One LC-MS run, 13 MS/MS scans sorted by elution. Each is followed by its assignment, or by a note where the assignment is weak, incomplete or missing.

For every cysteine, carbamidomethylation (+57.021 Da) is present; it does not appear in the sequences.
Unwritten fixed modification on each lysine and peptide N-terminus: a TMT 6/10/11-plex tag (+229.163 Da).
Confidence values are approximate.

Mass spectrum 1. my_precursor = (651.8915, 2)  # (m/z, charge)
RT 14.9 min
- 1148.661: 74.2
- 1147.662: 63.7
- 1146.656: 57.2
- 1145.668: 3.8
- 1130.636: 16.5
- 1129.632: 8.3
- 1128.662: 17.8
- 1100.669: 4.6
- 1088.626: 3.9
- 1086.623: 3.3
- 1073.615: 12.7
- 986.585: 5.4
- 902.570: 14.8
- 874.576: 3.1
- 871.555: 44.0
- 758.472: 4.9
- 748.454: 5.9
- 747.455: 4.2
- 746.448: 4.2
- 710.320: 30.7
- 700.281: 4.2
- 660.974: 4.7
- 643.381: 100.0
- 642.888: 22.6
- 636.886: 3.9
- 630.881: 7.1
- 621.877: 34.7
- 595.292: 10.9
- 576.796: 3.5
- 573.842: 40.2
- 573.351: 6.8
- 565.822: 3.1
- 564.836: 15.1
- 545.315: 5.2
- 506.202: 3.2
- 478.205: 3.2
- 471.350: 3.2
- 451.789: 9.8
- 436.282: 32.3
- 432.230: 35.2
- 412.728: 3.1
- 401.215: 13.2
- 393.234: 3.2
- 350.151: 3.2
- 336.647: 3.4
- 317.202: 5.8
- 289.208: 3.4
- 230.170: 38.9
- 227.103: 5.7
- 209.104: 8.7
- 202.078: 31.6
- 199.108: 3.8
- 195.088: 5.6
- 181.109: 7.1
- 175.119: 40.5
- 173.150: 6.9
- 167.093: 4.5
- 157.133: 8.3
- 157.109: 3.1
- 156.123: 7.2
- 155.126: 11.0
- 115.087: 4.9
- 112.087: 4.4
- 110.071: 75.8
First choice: SDLKPER
How sure: moderate, 65%
Matched peaks: imm. R-NH3 112.09, y1-H2O 157.11, y1 175.12, intact tag 230.17, a1 289.21, b1 317.20, y3 401.22, b2 432.23, y5^2 436.28, b4^2 451.79, b3 545.32, b6^2 564.84, precursor-H2O^2 642.89, precursor-NH3^2 643.38, y4 758.47, y5 871.56, a4 874.58, b4 902.57, y6 986.59, a6 1100.67, b6 1128.66

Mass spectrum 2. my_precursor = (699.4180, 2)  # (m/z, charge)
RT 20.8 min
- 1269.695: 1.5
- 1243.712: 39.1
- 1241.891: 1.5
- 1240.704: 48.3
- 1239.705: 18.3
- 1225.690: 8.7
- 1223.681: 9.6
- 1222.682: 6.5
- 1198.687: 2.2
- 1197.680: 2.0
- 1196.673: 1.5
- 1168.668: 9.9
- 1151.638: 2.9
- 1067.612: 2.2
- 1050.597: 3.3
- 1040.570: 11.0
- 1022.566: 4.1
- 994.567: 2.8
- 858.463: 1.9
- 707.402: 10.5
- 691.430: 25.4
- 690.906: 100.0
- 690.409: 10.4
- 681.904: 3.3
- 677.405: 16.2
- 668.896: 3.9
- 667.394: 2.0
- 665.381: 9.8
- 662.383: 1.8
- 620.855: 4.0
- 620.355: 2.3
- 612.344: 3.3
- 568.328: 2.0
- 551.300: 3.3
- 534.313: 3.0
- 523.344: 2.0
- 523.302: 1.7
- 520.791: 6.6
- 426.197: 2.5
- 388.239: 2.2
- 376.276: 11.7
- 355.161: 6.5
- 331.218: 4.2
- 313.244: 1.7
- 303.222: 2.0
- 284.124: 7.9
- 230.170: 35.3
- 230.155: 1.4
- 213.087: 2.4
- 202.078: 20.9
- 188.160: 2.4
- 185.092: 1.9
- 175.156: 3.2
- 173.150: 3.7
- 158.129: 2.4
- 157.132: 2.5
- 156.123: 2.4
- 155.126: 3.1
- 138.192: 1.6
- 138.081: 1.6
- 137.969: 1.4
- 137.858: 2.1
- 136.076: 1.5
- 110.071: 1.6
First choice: TGYRPAFK
How sure: moderate, 70%
Matched peaks: imm. Y 136.08, intact tag 230.17, a1 303.22, b1 331.22, y1 376.28, b2 388.24, a3 523.30, y2 523.34, y7^2 534.31, b3 551.30, precursor-H2O^2 690.41, precursor-NH3^2 690.91, y4 691.43, b4 707.40, b6-NH3 858.46, a7 994.57, b7 1022.57, y7-NH3 1050.60, y7 1067.61

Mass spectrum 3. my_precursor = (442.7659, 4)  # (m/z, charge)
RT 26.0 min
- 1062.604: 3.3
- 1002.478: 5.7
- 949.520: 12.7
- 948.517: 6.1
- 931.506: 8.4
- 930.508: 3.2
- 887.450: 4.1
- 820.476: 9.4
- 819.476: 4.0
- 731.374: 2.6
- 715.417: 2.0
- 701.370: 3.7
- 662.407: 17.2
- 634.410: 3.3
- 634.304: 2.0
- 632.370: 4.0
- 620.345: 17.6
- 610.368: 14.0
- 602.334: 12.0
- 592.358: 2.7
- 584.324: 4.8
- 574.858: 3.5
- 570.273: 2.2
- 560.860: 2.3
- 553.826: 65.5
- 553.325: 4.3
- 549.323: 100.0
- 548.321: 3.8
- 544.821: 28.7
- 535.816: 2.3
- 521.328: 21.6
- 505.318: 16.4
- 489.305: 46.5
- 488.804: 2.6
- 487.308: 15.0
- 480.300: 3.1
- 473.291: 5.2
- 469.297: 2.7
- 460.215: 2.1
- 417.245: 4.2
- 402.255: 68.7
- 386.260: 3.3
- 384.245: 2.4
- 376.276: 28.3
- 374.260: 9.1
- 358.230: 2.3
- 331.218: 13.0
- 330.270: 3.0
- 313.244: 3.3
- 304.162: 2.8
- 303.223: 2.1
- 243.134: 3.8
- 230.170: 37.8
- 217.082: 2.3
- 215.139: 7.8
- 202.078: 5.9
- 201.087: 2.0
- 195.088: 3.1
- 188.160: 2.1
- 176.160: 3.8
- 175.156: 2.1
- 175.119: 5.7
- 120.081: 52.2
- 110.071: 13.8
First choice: TAFIEKDEK
How sure: very high, 98%
Matched peaks: imm. F 120.08, int. IE-CO 215.14, intact tag 230.17, int. IE 243.13, a1 303.22, b1 331.22, a2 374.26, y1 376.28, b2-H2O 384.25, b2 402.26, int. KD 473.29, y4-H2O^2 480.30, y2-H2O 487.31, y4^2 489.31, y2 505.32, a3 521.33, y5-H2O^2 544.82, b3 549.32, y5^2 553.83, b6^2 574.86, y3-H2O 602.33, y6^2 610.37, y3 620.35, b7^2 632.37, a4 634.41, b4 662.41, int. IEKD 715.42, int. EKDE 731.37

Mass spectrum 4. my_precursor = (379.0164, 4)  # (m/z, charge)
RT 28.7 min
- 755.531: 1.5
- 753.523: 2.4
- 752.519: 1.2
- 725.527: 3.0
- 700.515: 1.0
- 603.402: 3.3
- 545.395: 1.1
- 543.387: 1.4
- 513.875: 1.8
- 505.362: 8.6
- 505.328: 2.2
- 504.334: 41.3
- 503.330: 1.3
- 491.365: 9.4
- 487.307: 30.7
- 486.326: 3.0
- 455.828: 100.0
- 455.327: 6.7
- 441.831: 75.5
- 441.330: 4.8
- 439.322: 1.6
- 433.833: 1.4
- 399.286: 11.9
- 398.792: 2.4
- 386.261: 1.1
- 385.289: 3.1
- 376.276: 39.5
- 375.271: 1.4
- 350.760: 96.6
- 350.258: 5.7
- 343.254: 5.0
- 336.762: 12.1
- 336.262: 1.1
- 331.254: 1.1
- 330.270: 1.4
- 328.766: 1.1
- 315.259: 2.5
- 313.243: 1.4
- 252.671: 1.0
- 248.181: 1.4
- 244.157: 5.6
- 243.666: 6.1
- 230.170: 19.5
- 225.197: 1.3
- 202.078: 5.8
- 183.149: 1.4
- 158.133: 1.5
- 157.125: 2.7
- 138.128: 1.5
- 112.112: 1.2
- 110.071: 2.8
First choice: LKPLVQK
How sure: high, 95%
Matched peaks: intact tag 230.17, y2-NH3^2 244.16, y2^2 252.67, a1 315.26, b1 343.25, b2^2 350.76, y1 376.28, b3^2 399.29, b4^2 455.83, y2-H2O 486.33, y2-NH3 487.31, y2 504.33, b5^2 505.36, y3 603.40, b2 700.52

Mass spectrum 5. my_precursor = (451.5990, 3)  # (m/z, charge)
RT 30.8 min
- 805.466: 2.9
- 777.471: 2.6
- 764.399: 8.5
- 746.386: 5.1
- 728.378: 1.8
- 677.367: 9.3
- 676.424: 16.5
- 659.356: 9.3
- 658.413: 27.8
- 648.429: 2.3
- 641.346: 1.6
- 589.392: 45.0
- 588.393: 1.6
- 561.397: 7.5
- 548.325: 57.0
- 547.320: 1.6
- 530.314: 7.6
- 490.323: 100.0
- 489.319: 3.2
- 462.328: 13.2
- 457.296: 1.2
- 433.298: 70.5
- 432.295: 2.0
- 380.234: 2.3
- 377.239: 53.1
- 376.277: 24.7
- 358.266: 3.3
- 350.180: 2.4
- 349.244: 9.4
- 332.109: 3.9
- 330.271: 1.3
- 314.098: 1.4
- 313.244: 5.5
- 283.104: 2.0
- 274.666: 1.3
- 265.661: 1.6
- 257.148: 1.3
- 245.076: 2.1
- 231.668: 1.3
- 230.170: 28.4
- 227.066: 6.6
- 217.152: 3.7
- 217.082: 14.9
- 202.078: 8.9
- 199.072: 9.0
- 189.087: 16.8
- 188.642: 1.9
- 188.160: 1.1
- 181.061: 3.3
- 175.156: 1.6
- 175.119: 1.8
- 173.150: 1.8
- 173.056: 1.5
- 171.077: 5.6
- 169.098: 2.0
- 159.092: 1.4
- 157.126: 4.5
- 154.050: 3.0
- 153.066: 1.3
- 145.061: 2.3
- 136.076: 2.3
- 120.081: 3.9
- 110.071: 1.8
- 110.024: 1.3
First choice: FLVSEDGK
How sure: high, 95%
Matched peaks: imm. F 120.08, int. DG-CO 145.06, int. DG 173.06, y1^2 188.64, int. SE-CO 189.09, int. SE-H2O 199.07, int. SE 217.08, y2^2 217.15, int. ED-H2O 227.07, intact tag 230.17, int. ED 245.08, y3-H2O^2 265.66, y3^2 274.67, int. SED-H2O 314.10, int. SED 332.11, a1 349.24, y1-H2O 358.27, y1 376.28, b1 377.24, y2 433.30, a2 462.33, b2 490.32, y3-H2O 530.31, y3 548.33, a3 561.40, b3 589.39, a4 648.43, b4-H2O 658.41, y4-H2O 659.36, b4 676.42, y4 677.37, y5-H2O 746.39, y5 764.40, a5 777.47, b5 805.47

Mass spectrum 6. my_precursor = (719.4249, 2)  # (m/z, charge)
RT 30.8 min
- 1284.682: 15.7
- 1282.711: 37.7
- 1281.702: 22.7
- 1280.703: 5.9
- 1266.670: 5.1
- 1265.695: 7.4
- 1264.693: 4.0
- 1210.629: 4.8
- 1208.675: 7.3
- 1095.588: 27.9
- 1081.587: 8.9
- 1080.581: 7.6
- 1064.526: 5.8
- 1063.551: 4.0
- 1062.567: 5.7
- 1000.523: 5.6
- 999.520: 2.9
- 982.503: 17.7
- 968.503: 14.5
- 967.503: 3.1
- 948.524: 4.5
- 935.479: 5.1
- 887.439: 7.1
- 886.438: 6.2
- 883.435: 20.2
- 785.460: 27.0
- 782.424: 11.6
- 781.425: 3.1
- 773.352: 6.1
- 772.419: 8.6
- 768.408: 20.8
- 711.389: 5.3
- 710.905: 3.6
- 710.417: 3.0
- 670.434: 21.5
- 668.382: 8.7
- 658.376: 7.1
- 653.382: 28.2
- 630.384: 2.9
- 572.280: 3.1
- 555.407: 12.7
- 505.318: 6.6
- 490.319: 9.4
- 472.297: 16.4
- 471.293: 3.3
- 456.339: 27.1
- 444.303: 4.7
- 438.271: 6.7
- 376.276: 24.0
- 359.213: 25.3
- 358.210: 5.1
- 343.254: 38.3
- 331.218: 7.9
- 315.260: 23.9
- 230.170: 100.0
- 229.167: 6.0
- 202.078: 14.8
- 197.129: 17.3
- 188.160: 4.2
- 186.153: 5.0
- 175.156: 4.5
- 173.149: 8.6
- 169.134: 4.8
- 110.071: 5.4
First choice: ILVDDYNK
How sure: high, 90%
Matched peaks: intact tag 230.17, a1 315.26, b1 343.25, y1 376.28, b2 456.34, y2 490.32, b3 555.41, y3 653.38, b4 670.43, precursor-H2O^2 710.42, precursor-NH3^2 710.91, y4 768.41, b5 785.46, y5 883.44, b6 948.52, y6 982.50, b7 1062.57, y7 1095.59

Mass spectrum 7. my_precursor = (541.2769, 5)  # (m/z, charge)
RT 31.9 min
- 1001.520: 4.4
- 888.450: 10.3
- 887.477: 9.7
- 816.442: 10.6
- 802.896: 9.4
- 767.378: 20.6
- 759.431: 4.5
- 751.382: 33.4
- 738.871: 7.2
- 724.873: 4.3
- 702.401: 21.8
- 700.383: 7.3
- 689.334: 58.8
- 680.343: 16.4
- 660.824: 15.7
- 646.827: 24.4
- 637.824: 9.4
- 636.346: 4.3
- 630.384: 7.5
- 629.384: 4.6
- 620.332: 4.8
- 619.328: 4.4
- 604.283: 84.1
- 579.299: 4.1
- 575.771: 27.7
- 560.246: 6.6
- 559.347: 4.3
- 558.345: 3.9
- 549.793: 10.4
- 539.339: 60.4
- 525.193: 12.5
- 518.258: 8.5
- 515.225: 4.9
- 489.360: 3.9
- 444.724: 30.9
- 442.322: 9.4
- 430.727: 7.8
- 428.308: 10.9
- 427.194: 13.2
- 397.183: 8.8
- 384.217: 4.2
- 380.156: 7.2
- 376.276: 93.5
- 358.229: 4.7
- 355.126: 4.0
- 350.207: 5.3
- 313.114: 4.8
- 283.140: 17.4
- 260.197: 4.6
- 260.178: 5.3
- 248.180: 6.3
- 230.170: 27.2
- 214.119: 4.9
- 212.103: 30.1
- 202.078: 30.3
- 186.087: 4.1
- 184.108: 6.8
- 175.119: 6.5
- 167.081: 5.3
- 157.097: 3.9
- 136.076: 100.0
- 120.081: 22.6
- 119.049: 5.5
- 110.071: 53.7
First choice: YGTEAHFDGIGVGAPNANYYK
How sure: very high, 99%
Matched peaks: imm. H 110.07, imm. F 120.08, imm. Y 136.08, int. GV 157.10, int. PN-CO 184.11, int. NA 186.09, int. PN 212.10, int. GVG 214.12, intact tag 230.17, int. APN 283.14, y1 376.28, int. PNAN 397.18, b6^2 444.72, b7^2 518.26, y2 539.34, y7^2 549.79, int. PNANY 560.25, b8^2 575.77, b9^2 604.28, b10^2 660.82, b4 680.34, b11^2 689.33, y3 702.40, b12^2 738.87, b5 751.38, b13^2 767.38, b14^2 802.90, y4 816.44, y5 887.48, y6 1001.52

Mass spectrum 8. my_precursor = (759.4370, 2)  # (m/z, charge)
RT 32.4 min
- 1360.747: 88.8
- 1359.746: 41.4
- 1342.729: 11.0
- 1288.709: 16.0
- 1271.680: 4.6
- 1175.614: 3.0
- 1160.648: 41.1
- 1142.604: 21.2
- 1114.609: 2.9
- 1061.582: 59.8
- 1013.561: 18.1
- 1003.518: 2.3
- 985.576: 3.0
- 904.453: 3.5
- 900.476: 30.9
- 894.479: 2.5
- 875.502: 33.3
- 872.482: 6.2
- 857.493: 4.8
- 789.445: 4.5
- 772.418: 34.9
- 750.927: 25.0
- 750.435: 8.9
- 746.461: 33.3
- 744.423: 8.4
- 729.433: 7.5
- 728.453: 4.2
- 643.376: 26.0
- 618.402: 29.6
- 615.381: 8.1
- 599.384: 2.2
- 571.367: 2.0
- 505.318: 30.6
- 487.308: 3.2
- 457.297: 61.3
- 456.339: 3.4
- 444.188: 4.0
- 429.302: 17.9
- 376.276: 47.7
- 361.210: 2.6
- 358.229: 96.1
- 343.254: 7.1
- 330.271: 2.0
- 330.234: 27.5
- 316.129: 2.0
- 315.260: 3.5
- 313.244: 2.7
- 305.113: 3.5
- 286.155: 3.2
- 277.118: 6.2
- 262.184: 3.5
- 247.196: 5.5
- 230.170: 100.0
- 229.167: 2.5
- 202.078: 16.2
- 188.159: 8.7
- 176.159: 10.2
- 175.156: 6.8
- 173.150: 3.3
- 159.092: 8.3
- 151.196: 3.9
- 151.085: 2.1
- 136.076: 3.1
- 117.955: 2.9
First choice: QVWEQLEK
How sure: very high, 98%
Matched peaks: imm. W 159.09, intact tag 230.17, int. VW 286.16, int. WE 316.13, a1 330.23, b1 358.23, y1 376.28, a2 429.30, int. WEQ 444.19, b2 457.30, y2-H2O 487.31, y2 505.32, a3 615.38, y3 618.40, b3 643.38, y4-H2O 728.45, y4-NH3 729.43, a4 744.42, y4 746.46, precursor-H2O^2 750.44, precursor-NH3^2 750.93, b4 772.42, y5-H2O 857.49, a5 872.48, y5 875.50, b5 900.48, b6 1013.56, y6 1061.58, a7 1114.61, b7 1142.60, y7 1160.65

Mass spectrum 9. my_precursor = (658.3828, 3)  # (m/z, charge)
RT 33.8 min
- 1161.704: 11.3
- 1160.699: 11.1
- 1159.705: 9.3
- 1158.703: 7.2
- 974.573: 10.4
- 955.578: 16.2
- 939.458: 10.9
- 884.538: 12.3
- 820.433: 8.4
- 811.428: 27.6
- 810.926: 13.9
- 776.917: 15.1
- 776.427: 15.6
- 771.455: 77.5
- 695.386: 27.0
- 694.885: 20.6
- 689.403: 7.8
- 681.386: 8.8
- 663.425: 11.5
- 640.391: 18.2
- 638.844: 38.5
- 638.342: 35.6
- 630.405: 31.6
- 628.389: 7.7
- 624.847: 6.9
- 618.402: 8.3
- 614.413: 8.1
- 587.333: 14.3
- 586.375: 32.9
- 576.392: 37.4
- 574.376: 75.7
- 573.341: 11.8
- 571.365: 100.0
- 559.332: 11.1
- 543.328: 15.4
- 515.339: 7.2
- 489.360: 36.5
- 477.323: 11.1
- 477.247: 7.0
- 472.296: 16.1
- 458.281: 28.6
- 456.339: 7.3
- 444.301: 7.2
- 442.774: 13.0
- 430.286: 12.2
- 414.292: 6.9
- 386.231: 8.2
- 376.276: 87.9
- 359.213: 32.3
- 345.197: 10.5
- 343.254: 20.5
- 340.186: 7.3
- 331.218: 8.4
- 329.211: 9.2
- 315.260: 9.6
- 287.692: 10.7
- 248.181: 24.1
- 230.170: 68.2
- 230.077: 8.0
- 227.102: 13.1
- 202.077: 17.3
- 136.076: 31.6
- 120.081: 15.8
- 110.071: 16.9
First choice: AITAANIALESDPTK
How sure: very high, 98%
Matched peaks: intact tag 230.17, y3^2 287.69, y1 376.28, b2 414.29, y2 477.32, b3 515.34, y3 574.38, b4 586.38, y4 689.40, b6 771.46, y5 776.43, b7 884.54, b8 955.58

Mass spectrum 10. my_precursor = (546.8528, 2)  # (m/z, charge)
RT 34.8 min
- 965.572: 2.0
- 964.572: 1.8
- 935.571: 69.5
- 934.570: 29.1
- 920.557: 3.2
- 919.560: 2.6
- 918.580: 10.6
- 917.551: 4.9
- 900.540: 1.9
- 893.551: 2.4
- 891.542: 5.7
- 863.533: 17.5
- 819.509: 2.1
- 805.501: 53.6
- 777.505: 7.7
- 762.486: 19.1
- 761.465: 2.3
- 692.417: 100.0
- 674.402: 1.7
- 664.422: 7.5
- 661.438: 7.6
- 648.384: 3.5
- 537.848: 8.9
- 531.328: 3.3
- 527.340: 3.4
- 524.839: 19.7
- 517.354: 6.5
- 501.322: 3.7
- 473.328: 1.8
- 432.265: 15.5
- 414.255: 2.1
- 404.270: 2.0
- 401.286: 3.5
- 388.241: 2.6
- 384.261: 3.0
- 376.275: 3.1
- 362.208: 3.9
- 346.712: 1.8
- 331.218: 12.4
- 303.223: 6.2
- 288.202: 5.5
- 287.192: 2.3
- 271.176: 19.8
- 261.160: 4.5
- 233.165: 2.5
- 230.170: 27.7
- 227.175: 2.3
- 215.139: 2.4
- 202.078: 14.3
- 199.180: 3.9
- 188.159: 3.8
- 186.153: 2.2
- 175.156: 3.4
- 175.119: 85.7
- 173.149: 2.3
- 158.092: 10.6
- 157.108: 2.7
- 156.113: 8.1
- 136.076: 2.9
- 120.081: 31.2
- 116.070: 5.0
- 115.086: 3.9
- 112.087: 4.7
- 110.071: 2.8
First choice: TTIFIIR
How sure: moderate, 65%
Matched peaks: imm. R-NH3 112.09, imm. F 120.08, y1-H2O 157.11, y1-NH3 158.09, y1 175.12, int. II-CO 199.18, int. TI 215.14, int. II 227.18, intact tag 230.17, int. IF-CO 233.17, int. IF 261.16, y2-NH3 271.18, y2 288.20, a1 303.22, b1 331.22, int. TIF 362.21, y3-NH3 384.26, y3 401.29, a2 404.27, b2-H2O 414.26, b2 432.27, a3 517.35, b3-H2O 527.34, y4-NH3 531.33, precursor-H2O^2 537.85, y5 661.44, a4 664.42, b4-H2O 674.40, b4 692.42, y6 762.49, a5 777.51, b5 805.50, b6 918.58

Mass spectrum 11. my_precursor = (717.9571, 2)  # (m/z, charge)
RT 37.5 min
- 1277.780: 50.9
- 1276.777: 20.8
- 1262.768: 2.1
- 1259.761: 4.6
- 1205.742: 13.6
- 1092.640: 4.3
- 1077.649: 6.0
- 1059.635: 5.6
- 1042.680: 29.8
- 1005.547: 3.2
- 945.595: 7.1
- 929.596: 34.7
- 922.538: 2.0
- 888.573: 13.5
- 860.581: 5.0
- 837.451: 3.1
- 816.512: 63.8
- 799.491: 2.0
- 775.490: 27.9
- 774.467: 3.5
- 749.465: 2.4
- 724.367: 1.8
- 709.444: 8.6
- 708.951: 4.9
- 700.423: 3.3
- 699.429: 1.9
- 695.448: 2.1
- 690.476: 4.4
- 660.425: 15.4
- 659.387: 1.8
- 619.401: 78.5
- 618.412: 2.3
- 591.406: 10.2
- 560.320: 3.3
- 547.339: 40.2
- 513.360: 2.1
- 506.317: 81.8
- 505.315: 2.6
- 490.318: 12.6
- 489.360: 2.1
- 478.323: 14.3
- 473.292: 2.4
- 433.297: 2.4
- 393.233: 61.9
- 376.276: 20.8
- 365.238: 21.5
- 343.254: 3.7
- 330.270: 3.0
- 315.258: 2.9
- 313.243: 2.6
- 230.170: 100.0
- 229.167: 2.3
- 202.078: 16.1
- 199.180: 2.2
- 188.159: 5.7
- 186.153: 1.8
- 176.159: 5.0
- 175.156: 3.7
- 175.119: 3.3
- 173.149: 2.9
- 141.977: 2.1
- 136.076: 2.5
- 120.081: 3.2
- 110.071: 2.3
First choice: YLIVGLGNK
How sure: high, 95%
Matched peaks: imm. Y 136.08, intact tag 230.17, a1 365.24, y1 376.28, b1 393.23, y2-NH3 473.29, a2 478.32, y2 490.32, b2 506.32, y3 547.34, a3 591.41, b3 619.40, y4 660.43, y5-NH3 700.42, precursor-H2O^2 708.95, precursor-NH3^2 709.44, b5 775.49, y6-NH3 799.49, y6 816.51, a6 860.58, b6 888.57, y7 929.60, b7 945.60, y8 1042.68, b8 1059.64

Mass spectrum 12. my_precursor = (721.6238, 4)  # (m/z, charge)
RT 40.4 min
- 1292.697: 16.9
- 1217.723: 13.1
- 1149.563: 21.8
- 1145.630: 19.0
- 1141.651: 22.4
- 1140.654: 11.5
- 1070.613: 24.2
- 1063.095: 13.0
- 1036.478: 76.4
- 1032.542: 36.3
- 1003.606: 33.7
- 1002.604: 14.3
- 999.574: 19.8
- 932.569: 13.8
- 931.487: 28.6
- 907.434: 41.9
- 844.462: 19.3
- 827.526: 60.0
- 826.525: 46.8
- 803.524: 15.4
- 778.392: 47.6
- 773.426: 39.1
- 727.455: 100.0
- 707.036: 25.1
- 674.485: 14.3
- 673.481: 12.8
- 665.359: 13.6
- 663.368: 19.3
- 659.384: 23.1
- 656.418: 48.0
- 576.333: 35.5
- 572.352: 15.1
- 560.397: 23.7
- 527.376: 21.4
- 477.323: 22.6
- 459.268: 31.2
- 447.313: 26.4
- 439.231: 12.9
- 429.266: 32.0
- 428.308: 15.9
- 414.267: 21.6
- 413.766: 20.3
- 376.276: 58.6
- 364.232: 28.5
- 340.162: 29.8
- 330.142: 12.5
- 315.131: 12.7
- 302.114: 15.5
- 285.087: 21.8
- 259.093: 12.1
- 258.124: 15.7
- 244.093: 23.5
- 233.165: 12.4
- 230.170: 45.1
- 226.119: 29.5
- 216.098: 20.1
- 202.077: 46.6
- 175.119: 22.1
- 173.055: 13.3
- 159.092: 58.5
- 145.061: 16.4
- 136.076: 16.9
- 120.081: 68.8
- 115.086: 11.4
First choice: QAFSDEEINSQLFLTSANSINVAR
How sure: very high, 99%
Matched peaks: imm. F 120.08, y1 175.12, intact tag 230.17, int. NSQ 330.14, b2 429.27, y4 459.27, y5 572.35, b3 576.33, y6 659.38, b4 663.37, y7 773.43, b5 778.39, y8 844.46, b6 907.43, y10 1032.54, b7 1036.48, y11 1145.63, b8 1149.56, y12 1292.70

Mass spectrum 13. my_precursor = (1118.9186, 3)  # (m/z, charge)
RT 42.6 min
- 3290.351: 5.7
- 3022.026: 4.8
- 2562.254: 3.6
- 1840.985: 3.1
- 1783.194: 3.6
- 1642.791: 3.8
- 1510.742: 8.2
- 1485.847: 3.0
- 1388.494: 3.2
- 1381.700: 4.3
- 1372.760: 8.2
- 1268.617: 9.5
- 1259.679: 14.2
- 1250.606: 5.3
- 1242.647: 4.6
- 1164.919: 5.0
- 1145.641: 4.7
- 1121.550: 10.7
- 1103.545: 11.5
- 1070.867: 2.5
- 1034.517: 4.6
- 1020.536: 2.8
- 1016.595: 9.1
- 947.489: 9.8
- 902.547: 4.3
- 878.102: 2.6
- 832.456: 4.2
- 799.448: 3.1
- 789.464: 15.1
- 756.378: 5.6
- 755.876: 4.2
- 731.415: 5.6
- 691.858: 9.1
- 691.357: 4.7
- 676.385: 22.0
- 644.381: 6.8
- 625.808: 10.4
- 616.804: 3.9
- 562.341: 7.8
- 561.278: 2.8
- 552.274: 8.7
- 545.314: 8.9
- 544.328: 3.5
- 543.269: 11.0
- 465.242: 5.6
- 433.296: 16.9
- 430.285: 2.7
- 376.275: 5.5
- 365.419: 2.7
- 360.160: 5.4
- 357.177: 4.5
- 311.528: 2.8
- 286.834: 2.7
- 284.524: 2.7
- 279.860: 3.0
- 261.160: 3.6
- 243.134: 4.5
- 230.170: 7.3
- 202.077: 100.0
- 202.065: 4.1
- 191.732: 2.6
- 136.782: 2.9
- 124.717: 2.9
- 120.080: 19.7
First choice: ISDVSTDSSFLEMLDILNENLINEGK
How sure: very high, 99%
Matched peaks: imm. F 120.08, intact tag 230.17, int. LE 243.13, int. FL 261.16, int. LNE 357.18, int. MLD 360.16, y1 376.28, b2 430.29, y2 433.30, y3-H2O 544.33, b3 545.31, y3 562.34, b4 644.38, y4 676.39, b5 731.42, y5 789.46, b6 832.46, y6 902.55, b7 947.49, y7 1016.60, b8 1034.52, b9-H2O 1103.55, b9 1121.55, y8 1145.64, y9-NH3 1242.65, b10-H2O 1250.61, y9 1259.68, b10 1268.62, y10 1372.76, b11 1381.70, y11 1485.85, b12 1510.74

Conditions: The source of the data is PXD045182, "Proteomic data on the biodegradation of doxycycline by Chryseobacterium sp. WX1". The sample was prepared from Chryseobacterium sp. P567. Sample details: strain: WX1; material: cells; time: 24 h; medium: doxycycline degradation medium. The proteins underwent trypsin digestion. The fragmentation method was HCD, and the measurements were made on Orbitrap Exploris 480.